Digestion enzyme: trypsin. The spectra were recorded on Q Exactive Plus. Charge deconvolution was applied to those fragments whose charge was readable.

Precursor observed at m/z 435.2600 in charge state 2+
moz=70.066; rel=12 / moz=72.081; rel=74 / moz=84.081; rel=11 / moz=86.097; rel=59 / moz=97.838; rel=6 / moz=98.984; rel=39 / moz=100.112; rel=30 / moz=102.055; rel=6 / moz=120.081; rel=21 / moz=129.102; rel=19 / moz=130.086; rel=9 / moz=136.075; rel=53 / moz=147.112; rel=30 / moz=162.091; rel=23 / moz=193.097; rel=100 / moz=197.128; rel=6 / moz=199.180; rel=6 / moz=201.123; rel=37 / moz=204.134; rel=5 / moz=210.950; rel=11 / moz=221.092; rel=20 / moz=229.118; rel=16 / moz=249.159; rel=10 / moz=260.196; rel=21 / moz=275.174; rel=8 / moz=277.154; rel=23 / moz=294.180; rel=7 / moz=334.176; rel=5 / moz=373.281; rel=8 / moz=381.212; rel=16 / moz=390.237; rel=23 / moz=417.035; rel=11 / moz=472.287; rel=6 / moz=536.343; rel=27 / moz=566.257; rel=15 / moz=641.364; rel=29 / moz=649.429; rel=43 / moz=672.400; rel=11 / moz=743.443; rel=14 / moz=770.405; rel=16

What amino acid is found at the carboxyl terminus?
The residue is lysine (K).

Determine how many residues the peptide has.
7 residues.

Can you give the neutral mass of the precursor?
Taking the proton mass 1.00728 off the m/z and then multiplying by 2 gives 868.505 Da.

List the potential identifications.
GYLYLIK [0.99]

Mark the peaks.
147.112 = y1, 260.196 = y2, 373.281 = y3, 536.343 = y4, 649.429 = y5, 221.092 = b2, 334.176 = b3, 129.102 = y1-H2O, 130.086 = y1-NH3, 193.097 = a2, 249.159 = internal YL-CO, 277.154 = internal YL, 390.237 = internal LYL, 84.081 = imm(K-NH3), 86.097 = imm(L/I), 136.075 = imm(Y)

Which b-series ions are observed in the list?
b2 and b3.